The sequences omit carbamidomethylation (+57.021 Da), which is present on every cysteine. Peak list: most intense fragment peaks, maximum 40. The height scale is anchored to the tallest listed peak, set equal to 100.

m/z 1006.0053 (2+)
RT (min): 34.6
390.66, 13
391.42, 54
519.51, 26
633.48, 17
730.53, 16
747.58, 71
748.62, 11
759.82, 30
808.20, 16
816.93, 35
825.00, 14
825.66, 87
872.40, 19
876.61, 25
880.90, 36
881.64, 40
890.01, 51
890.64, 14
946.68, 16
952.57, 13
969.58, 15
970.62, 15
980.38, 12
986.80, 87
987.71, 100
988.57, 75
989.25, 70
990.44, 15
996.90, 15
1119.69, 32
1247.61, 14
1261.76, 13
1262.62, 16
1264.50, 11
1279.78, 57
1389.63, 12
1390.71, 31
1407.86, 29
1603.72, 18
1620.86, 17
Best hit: VYKQFVEALDANDNGISK, probability 60%; anything else, probability 40%
Precursor neutral mass: 2009.996 Da
Peak identities:
390.66, 13 ?
391.42, 54 b3
519.51, 26 b4
633.48, 17 y6
730.53, 16 y7-NH3
747.58, 71 y7
748.62, 11 ?
759.82, 30 ?
808.20, 16 ?
816.93, 35 ?
825.00, 14 ?
825.66, 87 ?
872.40, 19 ?
876.61, 25 b7-H2O
880.90, 36 ?
881.64, 40 ?
890.01, 51 ?
890.64, 14 ?
946.68, 16 ?
952.57, 13 ?
969.58, 15 ?
970.62, 15 ?
980.38, 12 ?
986.80, 87 ?
987.71, 100 ?
988.57, 75 ?
989.25, 70 ?
990.44, 15 ?
996.90, 15 ?
1119.69, 32 ?
1247.61, 14 ?
1261.76, 13 ?
1262.62, 16 ?
1264.50, 11 ?
1279.78, 57 ?
1389.63, 12 ?
1390.71, 31 ?
1407.86, 29 ?
1603.72, 18 ?
1620.86, 17 y15

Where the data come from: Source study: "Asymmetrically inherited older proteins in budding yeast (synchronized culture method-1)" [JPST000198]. Sample: Saccharomyces cerevisiae. Sample details: material: mother cells; treatment: alpha-factor synchronization; time: one cell cycle after G1 release; fraction: fraction 5. Proteins were cut into peptides with trypsin. Instrument used: LTQ Orbitrap. Low-resolution MS/MS; allow 0.5 m/z on fragment masses.